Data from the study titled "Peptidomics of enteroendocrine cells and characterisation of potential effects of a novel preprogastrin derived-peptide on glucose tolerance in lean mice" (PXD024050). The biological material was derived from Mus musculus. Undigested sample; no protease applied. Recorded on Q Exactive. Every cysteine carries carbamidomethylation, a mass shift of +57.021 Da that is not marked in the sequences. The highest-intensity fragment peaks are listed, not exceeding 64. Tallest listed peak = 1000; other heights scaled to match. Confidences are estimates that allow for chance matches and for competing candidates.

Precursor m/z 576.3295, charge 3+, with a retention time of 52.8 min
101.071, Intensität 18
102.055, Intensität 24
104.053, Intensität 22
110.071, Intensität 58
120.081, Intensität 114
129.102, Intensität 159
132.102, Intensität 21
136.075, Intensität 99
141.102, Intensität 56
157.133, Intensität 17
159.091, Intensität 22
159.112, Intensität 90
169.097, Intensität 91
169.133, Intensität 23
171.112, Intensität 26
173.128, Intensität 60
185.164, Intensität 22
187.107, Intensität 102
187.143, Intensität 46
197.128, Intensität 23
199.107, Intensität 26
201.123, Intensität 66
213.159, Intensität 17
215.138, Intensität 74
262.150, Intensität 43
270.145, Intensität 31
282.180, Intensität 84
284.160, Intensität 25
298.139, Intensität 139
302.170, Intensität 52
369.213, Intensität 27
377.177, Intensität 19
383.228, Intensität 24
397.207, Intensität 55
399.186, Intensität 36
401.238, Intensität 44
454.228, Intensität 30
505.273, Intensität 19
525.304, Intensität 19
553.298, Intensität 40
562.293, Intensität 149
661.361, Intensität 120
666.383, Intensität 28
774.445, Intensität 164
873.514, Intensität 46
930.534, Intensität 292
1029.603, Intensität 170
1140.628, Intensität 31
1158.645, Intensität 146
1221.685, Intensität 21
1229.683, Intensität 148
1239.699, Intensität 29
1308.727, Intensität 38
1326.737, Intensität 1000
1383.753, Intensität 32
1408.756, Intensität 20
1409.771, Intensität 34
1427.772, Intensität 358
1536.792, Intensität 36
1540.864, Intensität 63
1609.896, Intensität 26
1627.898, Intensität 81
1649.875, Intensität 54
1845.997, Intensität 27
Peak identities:
  102.06 imm E
  159.11 a2
  169.10 b2-H2O
  171.11 int. TP-CO
  173.13 int. SI-CO
  185.16 int. VL-CO
  187.11 b2
  187.14 int. IT-CO
  197.13 int. IT-H2O
  199.11 int. TP
  201.12 int. SI
  213.16 int. VL
  215.14 int. IT
  262.15 y2
  270.15 int. TPA
  282.18 b3-H2O
  284.16 int. SIT-H2O
  298.14 int. PAE
  302.17 int. SIT
  377.18 y3
  383.23 b4-H2O
  397.21 int. PAEV
  399.19 int. TPAE
  401.24 b4
  454.23 int. PAEVG
  505.27 y4
  553.30 int. PAEVGV
  562.29 y5
  661.36 y6
  774.45 y7
  873.51 y8
  930.53 y9
  1029.60 y10
  1140.63 y11-H2O
  1158.65 y11
  1229.68 y12
  1308.73 y13-H2O
  1326.74 y13
  1409.77 y14-H2O
  1427.77 y14
  1540.86 y15
  1609.90 y16-H2O
  1627.90 y16
Likeliest peptide: VSITPAEVGVLVGKDRS
Probability: 99%
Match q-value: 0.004 | From protein: Profilin-1 (Pfn1, P62962) | Location: 41-57 | Precursor neutral mass: 1725.967 Da | Order taken from the database: R16-S17